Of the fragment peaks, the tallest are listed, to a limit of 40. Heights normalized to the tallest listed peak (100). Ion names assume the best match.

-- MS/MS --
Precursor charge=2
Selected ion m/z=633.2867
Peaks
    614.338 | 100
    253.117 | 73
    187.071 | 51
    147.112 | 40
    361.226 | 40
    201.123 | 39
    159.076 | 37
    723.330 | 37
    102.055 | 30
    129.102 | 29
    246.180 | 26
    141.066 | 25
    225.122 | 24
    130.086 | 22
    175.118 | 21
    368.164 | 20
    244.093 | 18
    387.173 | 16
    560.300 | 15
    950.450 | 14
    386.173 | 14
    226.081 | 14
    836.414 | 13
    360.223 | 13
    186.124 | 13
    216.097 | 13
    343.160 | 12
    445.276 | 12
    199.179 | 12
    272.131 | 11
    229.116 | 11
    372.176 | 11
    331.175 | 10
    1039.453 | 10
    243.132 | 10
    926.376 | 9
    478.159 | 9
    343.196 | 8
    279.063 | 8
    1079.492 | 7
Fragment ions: 147.112 -> y1, 246.180 -> y2, 445.276 -> y4, 560.300 -> y5, 723.330 -> y6, 836.414 -> y7, 950.450 -> y8, 1079.492 -> y9, 187.071 -> b2, 129.102 -> y1-H2O, 130.086 -> y1-NH3, 159.076 -> a2, 478.159 -> int(M(diox)DAQ), 102.055 -> Imm-E
Assignment: GEENLM(diox)DAQVK (confidence 0.90)
Modifications: dioxidation on M6; Calculated monoisotopic mass: 1264.5605 Da; Intensity explained: 38%; Precursor neutral mass: 1264.559 Da

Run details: Taxonomy: Mus musculus. The sample: material: testis; genotype: wild type; extract: PDCD5 immunoprecipitate. Protein digestion was performed with trypsin. Acquisition instrument: Q Exactive Plus. Where isotope peaks gave a fragment's charge, it was converted to its singly charged m/z.